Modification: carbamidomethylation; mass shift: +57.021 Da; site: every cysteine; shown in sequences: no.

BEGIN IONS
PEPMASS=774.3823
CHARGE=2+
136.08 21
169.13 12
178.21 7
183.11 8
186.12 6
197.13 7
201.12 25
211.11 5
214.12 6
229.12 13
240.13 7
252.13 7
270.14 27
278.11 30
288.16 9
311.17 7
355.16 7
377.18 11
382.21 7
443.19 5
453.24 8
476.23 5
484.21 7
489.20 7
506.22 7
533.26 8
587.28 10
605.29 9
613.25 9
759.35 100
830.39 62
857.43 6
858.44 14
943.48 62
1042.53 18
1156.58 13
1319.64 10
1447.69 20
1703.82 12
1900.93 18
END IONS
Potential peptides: {"EVYNVLAPEQEEK": "99%"}
Mods: none | Molecular formula: C68H106N16O25 | Calculated mass: 1546.7515 Da | Mass error: -0.9 ppm | Share of listed intensity explained: 69% | Bonds covered: 7 of 12 | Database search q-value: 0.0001 | Protein: Ankyrin repeat domain-containing protein 11 isoform X1 (LOC113494010, A0A7E5VHW3) | Order taken from the database: E1-V2, P8-E9, Q10-K13
Explained peaks:
136.08 Imm-Y
186.12 int. NV-CO
201.12 a2
211.11 b2-H2O
214.12 int. NV
229.12 b2
278.11 int. YN
355.16 int. PEQ
377.18 int. VYN
489.20 b4-NH3
506.22 b4
533.26 y4
587.28 b5-H2O
605.29 b5
613.25 int. PEQEE
759.35 y6
830.39 y7
943.48 y8
1042.53 y9
1156.58 y10
1319.64 y11

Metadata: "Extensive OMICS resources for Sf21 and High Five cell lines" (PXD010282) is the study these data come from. Organisms in this study: Spodoptera frugiperda and Trichoplusia ni. Sample details: strain: High Five; material: cells; extract: tryptic peptides, high pH reversed-phase prefractionated; method: MaxQuant Andromeda peak list, HCD FTMS. The peptides result from digestion with trypsin. Fragment peaks have been charge-reduced to 1+ wherever their charge could be determined.